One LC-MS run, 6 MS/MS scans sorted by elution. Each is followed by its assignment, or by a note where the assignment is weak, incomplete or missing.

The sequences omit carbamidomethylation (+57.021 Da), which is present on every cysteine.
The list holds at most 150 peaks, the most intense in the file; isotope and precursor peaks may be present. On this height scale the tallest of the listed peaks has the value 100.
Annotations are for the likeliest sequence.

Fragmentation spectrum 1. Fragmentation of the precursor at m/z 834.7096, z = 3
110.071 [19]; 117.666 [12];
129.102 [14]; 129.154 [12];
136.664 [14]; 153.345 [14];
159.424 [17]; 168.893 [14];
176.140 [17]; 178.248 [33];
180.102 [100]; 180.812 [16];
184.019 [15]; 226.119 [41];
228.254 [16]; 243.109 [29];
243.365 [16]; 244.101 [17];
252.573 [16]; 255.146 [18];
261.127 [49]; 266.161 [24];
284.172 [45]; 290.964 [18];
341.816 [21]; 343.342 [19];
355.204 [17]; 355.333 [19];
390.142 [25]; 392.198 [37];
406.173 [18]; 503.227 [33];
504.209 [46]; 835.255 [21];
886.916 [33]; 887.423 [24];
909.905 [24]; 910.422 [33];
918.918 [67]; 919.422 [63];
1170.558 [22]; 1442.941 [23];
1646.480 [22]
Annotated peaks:
- y2 +HK, 284.172
- y15 2+, 918.918
- b2 +IM[+15.9949], 261.127
- b4 +NQ, 503.227
- y1-H2O, 129.102
- y2-H2O, 266.161
- y10-CH4SO, 1170.558
- y15-CH4SO 2+, 886.916
- y15-H2O 2+, 909.905
- y15-NH3 2+, 910.422
- int(M[+15.9949]NQ), 390.142
- int(NQY), 406.173
- int(PQYD), 504.209
- imm(H), 110.071
- y15-CH4SO 2+ 13C, 887.423
- y15 2+ 13C, 919.422
Best hit: IM[+15.9949]NQYPQYDVAM[+15.9949]EETHHVHK (tentative, 60%)

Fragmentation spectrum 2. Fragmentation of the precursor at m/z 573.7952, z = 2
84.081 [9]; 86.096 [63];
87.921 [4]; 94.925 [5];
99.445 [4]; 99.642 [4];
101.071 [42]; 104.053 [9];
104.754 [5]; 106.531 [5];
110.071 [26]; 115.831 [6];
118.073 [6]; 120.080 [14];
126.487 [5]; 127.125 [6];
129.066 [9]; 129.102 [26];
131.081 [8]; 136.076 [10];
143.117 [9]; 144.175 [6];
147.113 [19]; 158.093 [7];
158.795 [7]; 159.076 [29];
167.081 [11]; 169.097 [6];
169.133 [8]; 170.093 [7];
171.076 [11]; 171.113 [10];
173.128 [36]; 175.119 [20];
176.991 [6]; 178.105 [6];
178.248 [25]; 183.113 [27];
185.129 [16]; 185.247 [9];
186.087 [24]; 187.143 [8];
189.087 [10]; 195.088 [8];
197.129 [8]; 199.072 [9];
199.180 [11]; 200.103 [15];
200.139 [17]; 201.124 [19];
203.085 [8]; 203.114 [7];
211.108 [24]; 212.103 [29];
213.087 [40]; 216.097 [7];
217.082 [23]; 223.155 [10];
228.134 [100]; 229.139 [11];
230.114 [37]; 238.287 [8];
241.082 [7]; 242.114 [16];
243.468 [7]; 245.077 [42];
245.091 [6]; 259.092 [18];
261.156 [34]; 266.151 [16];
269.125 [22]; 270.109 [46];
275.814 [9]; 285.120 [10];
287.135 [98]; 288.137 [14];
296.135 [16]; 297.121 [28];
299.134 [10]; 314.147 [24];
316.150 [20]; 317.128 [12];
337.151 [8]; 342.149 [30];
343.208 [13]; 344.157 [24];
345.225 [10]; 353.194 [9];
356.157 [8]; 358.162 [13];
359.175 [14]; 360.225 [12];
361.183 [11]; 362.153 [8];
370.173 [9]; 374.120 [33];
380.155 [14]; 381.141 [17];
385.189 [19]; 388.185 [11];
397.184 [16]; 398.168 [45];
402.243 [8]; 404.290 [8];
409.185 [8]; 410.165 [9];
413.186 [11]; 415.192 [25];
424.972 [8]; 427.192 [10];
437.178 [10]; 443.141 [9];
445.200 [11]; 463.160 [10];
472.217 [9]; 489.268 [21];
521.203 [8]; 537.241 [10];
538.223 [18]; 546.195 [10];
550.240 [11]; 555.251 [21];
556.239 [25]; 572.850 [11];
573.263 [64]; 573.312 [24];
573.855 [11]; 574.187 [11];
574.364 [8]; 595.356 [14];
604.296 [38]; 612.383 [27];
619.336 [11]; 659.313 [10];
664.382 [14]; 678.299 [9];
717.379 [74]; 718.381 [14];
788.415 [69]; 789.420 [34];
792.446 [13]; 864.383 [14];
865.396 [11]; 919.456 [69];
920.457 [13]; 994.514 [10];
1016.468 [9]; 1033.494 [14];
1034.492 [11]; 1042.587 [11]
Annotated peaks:
- y1 +K, 147.113
- y2 +N, 261.156
- y3 +V, 360.225
- y4 +E, 489.268
- y5 +D, 604.296
- y6 +L, 717.379
- y7 +A, 788.415
- y8 +M, 919.456
- y9 +N, 1033.494
- b2 +LN, 228.134
- b3 +M, 359.175
- y1-H2O, 129.102
- y9-NH3, 1016.468
- b2-NH3, 211.108
- b3-NH3, 342.149
- b4-NH3, 413.186
- a2, 200.139
- int(NMA), 317.128
- int(LDE), 358.162
- imm(K-NH3), 84.081
- imm(L/I), 86.096
- imm(M), 104.053
- b2 13C, 229.139
- y6 13C, 718.381
- y7 13C, 789.420
- y8 13C, 920.457
- y9 13C, 1034.492
Best hit: LNMALDEVNK (confident, 99%)

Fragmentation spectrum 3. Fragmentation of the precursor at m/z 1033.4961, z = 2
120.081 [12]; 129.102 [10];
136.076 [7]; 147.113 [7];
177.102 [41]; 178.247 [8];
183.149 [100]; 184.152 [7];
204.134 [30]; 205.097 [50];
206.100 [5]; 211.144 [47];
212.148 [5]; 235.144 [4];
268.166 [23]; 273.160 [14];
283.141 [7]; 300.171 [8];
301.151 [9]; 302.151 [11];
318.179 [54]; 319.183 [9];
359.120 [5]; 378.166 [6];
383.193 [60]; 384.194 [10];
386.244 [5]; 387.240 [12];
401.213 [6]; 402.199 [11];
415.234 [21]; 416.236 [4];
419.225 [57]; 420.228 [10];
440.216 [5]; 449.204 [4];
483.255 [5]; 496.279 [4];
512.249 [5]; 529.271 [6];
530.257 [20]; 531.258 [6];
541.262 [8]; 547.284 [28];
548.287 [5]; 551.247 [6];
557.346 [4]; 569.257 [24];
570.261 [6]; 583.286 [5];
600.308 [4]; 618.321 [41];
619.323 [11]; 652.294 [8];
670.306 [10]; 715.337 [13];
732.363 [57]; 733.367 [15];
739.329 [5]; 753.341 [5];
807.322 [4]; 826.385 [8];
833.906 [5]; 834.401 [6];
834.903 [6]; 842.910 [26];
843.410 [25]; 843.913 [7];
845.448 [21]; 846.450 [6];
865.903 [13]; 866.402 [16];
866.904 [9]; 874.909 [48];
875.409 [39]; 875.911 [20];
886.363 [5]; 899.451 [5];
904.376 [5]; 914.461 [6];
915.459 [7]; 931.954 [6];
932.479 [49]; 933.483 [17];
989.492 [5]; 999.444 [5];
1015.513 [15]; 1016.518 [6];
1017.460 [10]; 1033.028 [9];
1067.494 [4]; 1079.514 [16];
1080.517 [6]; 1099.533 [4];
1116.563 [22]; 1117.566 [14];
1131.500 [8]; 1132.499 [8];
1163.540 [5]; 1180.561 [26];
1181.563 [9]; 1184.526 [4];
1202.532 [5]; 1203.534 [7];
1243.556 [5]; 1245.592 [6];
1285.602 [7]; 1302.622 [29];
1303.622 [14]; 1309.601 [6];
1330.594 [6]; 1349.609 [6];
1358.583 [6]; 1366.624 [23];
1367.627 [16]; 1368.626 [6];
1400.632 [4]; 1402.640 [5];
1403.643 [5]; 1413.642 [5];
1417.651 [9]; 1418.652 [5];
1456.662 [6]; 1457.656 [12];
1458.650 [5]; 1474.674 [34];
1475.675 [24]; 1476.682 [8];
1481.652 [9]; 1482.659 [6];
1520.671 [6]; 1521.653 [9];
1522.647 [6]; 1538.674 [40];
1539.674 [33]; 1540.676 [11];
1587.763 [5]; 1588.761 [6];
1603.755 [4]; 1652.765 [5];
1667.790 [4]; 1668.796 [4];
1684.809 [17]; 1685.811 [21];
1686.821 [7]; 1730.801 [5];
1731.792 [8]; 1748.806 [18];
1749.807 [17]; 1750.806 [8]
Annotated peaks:
- y1 +K, 147.113
- y2 +G, 204.134
- y4 +TN, 419.225
- y5 +Q, 547.284
- y6 +A, 618.321
- y7 +N, 732.363
- y8 +L, 845.448
- y9 +S, 932.479
- y10 +M[+15.9949], 1079.514
- y11 +T, 1180.561
- y12 +E, 1309.601
- y13 +G, 1366.624
- y14 +D, 1481.652
- y15 +G, 1538.674
- y16 2+ +I, 826.385
- y17 2+ +P, 874.909
- b2 +GF, 205.097
- b3 +L, 318.179
- b4 +P, 415.234
- b17, 1748.806
- y1-H2O, 129.102
- y3-NH3, 301.151
- y4-H2O, 401.213
- y4-NH3, 402.199
- y5-H2O, 529.271
- y5-NH3, 530.257
- y6-H2O, 600.308
- y7-NH3, 715.337
- y9-H2O, 914.461
- y9-NH3, 915.459
- y10-CH4SO, 1015.513
- y11-CH4SO, 1116.563
- y11-NH3, 1163.540
- y13-CH4SO, 1302.622
- y13-NH3, 1349.609
- y14-CH4SO, 1417.651
- y15-CH4SO, 1474.674
- y15-H2O, 1520.671
- y15-NH3, 1521.653
- y16-CH4SO, 1587.763
- y17-CH4SO, 1684.809
- y17-CH4SO 2+, 842.910
- y17-H2O 2+, 865.903
- y17-NH3 2+, 866.402
- b3-H2O, 300.171
- b12-H2O, 1203.534
- b17-H2O, 1730.801
- b17-NH3, 1731.792
- a2, 177.102
- a4, 387.240
- int(LP-CO), 183.149
- int(LP), 211.144
- int(PIG), 268.166
- int(GDGE), 359.120
- int(PIGD), 383.193
- int(PIGDG), 440.216
- int(TM[+15.9949]SL), 449.204
- int(PIGDGE), 569.257
- imm(F), 120.081
- int(LP-CO) 13C, 184.152
- b2 13C, 206.100
- int(LP) 13C, 212.148
- b3 13C, 319.183
- int(PIGD) 13C, 384.194
- b4 13C, 416.236
- y4 13C, 420.228
- y5-NH3 13C, 531.258
- y5 13C, 548.287
- int(PIGDGE) 13C, 570.261
- y6 13C, 619.323
- y7 13C, 733.367
- y17-CH4SO 2+ 13C, 843.410
- y17-CH4SO 2+ 13C2, 843.913
- y8 13C, 846.450
- y17-NH3 2+ 13C, 866.904
- y17 2+ 13C, 875.409
- y17 2+ 13C2, 875.911
- y9 13C, 933.483
- y10-CH4SO 13C, 1016.518
- y10 13C, 1080.517
- y11-CH4SO 13C, 1117.566
- y11 13C, 1181.563
- y13-CH4SO 13C, 1303.622
- y13 13C, 1367.627
- y13 13C2, 1368.626
- y14-CH4SO 13C, 1418.652
- y15-CH4SO 13C, 1475.675
- y15-CH4SO 13C2, 1476.682
- y14 13C, 1482.659
- y15-NH3 13C, 1522.647
- y15 13C, 1539.674
- y15 13C2, 1540.676
- y16-CH4SO 13C, 1588.761
- y17-CH4SO 13C, 1685.811
- y17-CH4SO 13C2, 1686.821
- b17 13C, 1749.807
- b17 13C2, 1750.806
Best hit: GFLPIGDGETM[+15.9949]SLNAQTNGK (confident, 99%)

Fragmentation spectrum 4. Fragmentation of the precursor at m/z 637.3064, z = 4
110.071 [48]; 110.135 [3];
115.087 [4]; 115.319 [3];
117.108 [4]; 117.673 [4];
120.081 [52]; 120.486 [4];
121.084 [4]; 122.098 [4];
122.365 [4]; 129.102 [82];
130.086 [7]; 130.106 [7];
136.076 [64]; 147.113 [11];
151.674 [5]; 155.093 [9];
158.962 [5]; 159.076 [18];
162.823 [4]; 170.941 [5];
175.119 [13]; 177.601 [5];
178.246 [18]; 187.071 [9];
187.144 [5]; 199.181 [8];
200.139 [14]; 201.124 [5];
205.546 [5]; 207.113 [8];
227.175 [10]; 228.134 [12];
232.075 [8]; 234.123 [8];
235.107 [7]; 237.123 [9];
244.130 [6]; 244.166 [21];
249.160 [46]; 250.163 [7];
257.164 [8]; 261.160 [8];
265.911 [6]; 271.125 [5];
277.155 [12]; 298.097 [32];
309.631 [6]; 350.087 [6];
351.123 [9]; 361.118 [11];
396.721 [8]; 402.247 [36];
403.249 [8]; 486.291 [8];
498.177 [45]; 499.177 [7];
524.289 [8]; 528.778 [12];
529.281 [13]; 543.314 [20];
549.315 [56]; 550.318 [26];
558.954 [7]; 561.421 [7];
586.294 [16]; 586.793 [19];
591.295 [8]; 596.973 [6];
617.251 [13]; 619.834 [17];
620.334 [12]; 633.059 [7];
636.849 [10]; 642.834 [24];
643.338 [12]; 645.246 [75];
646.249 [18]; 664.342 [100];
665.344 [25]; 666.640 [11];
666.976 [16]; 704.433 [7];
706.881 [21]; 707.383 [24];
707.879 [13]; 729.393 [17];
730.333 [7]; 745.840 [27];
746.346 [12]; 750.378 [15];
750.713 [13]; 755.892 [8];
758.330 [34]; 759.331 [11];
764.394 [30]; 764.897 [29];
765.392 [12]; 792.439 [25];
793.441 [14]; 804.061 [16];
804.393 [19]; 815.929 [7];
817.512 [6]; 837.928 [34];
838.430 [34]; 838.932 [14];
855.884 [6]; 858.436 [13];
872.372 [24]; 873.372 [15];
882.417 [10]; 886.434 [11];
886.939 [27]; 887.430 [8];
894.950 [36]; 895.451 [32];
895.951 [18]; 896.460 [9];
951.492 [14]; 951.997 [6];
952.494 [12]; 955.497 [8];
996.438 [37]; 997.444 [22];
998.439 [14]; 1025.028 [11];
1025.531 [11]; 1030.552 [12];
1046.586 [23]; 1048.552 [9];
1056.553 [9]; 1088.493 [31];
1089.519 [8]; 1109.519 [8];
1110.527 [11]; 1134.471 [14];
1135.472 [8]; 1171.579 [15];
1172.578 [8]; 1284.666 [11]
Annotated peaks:
- y1 +R, 175.119
- y4 +GGI, 402.247
- y5 +F, 549.315
- y6 +D, 664.342
- y7 +K, 792.439
- y7 2+, 396.721
- y8 +Y, 955.497
- y9 +T, 1056.553
- y9 2+, 528.778
- y10 +D, 1171.579
- y10 2+, 586.294
- y11 +L, 1284.666
- y11 2+, 642.834
- y12 2+ +K, 706.881
- y13 2+ +D, 764.394
- y14 2+ +F, 837.928
- y14 3+, 558.954
- y15 2+ +N, 894.950
- y15 3+, 596.973
- y16 2+ +L, 951.492
- y17 2+ +F, 1025.028
- y19 3+ +AE, 750.378
- b2 +HC, 298.097
- b4 +AE, 498.177
- b5 +F, 645.246
- b6 +L, 758.330
- b7 +N, 872.372
- b9 +FD, 1134.471
- b12 2+ +KLD, 745.840
- b16 3+, 666.640
- y15-NH3 2+, 886.434
- b3-H2O, 351.123
- a5, 617.251
- a6, 730.333
- precursor-NH3 4+, 633.059
- int(LN-CO), 200.139
- int(LN), 228.134
- int(CA), 232.075
- int(DK), 244.130
- int(FL), 261.160
- int(CAE), 361.118
- imm(H), 110.071
- imm(F), 120.081
- imm(Y), 136.076
- imm(F) 13C, 121.084
- y4 13C, 403.249
- b4 13C, 499.177
- y9 2+ 13C, 529.281
- y5 13C, 550.318
- y10 2+ 13C, 586.793
- y11 2+ 13C, 643.338
- b5 13C, 646.249
- y6 13C, 665.344
- b16 3+ 13C, 666.976
- y12 2+ 13C, 707.383
- y12 2+ 13C2, 707.879
- b12 2+ 13C, 746.346
- y19 3+ 13C, 750.713
- b6 13C, 759.331
- y13 2+ 13C, 764.897
- y13 2+ 13C2, 765.392
- y7 13C, 793.441
- y14 2+ 13C, 838.430
- y14 2+ 13C2, 838.932
- b7 13C, 873.372
- y15 2+ 13C, 895.451
- y15 2+ 13C2, 895.951
- y15 2+ 13C3, 896.460
- y16 2+ 13C, 951.997
- y16 2+ 13C2, 952.494
- y17 2+ 13C, 1025.531
- b9 13C, 1135.472
- y10 13C, 1172.578
Best hit: HCAEFLNFDKLDTYKDFGGIR (confident, 99%)

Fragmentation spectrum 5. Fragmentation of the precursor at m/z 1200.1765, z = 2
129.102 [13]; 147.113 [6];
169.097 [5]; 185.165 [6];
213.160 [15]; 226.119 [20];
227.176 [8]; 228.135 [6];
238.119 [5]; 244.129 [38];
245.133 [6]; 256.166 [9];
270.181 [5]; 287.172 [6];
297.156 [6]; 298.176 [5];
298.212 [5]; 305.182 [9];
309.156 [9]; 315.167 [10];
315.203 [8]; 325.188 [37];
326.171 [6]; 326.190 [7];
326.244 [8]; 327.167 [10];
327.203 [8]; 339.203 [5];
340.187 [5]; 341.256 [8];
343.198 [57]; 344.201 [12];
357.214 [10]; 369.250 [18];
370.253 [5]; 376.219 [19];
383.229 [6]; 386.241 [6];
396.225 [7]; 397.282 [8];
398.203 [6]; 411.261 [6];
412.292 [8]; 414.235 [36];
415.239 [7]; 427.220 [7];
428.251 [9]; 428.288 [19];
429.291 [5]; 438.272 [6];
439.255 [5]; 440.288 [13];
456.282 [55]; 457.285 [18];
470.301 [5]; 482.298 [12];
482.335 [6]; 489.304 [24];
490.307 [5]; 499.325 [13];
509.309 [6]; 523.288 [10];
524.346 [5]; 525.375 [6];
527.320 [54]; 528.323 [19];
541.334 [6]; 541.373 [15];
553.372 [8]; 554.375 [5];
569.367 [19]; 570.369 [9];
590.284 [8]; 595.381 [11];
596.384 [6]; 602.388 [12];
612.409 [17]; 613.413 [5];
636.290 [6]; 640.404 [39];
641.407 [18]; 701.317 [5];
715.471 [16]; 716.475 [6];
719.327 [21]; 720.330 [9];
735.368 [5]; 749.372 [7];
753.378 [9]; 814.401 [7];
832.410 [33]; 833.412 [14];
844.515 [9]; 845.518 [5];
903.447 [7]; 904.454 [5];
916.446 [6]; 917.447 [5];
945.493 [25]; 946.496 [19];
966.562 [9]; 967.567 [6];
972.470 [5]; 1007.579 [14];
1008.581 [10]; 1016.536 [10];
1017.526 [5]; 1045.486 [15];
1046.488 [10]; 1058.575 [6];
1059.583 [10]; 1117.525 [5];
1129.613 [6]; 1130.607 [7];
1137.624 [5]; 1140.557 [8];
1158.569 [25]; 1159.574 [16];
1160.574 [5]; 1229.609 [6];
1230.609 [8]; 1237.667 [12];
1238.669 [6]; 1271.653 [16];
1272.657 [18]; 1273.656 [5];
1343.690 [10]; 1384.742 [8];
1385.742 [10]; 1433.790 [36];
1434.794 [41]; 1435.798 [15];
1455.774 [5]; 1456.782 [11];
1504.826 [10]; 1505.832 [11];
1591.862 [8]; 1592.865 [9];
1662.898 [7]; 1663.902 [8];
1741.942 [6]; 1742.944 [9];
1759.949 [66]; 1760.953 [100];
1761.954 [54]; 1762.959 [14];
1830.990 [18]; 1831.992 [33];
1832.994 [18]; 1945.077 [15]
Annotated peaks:
- y1 +K, 147.113
- y3 +GT, 305.182
- y4 +A, 376.219
- y5 +I, 489.304
- y6 +I, 602.388
- y7 +L, 715.471
- y8 +E, 844.515
- y9 +Y, 1007.579
- y11 +TE, 1237.667
- y13 +PV, 1433.790
- y14 +A, 1504.826
- y15 +S, 1591.862
- y16 +A, 1662.898
- y17 +P, 1759.949
- y18 +A, 1830.990
- b3 +EKV, 357.214
- b4 +V, 456.282
- b5 +I, 569.367
- b6 +A, 640.404
- b10, 966.562
- y1-H2O, 129.102
- y3-H2O, 287.172
- y17-H2O, 1741.942
- b3-H2O, 339.203
- b3-NH3, 340.187
- b4-H2O, 438.272
- b4-NH3, 439.255
- a4, 428.288
- a5, 541.373
- a6, 612.409
- int(PVT), 298.176
- int(IIA), 298.212
- int(APAS), 327.167
- int(IAGT), 343.198
- int(PVTE), 427.220
- int(PASAPV), 523.288
- int(PVTEY), 590.284
- int(PVTEYE), 719.327
- int(IAGT) 13C, 344.201
- a4 13C, 429.291
- b4 13C, 457.285
- y5 13C, 490.307
- b5 13C, 570.369
- a6 13C, 613.413
- b6 13C, 641.407
- y7 13C, 716.475
- int(PVTEYE) 13C, 720.330
- y8 13C, 845.518
- b10 13C, 967.567
- y9 13C, 1008.581
- y11 13C, 1238.669
- y13 13C, 1434.794
- y13 13C2, 1435.798
- y14 13C, 1505.832
- y15 13C, 1592.865
- y16 13C, 1663.902
- y17-H2O 13C, 1742.944
- y17 13C, 1760.953
- y17 13C2, 1761.954
- y17 13C3, 1762.959
- y18 13C, 1831.992
- y18 13C2, 1832.994
Best hit: EKVVIAPASAPVTEYELIIAGTK (confident, 98%)

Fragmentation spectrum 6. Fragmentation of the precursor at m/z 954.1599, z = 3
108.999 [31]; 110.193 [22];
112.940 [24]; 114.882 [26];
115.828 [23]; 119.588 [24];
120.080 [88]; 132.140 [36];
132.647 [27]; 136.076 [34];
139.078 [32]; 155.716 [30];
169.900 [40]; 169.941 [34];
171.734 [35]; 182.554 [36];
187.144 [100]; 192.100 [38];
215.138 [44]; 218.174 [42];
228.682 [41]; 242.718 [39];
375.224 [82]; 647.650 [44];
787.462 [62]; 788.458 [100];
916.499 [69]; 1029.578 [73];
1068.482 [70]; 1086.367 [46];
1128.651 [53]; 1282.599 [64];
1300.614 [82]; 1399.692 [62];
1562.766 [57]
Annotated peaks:
- y3 +VEK, 375.224
- y7, 787.462
- y8 +E, 916.499
- y9 +L, 1029.578
- y10 +V, 1128.651
- b2 +TL, 215.138
- b13, 1300.614
- b14 +V, 1399.692
- b13-H2O, 1282.599
- a2, 187.144
- imm(F), 120.080
- imm(Y), 136.076
Best hit: TLGGTPHLDGSYTVFGEVLEGLEIVEK (fairly confident, 90%)

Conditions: Derived from Prevotella intermedia ATCC 25611 = DSM 20706. Cells lysed and fractionated; SDS-PAGE into 12 gel segments, in-gel trypsin digestion; Dionex UHPLC with Orbitrap Fusion Lumos, FAIMS, HCD/CID/ETD/EThcD. The sample: strain: ATCC 25611. Protein digestion was performed with trypsin. Which instrument? Orbitrap Fusion Lumos.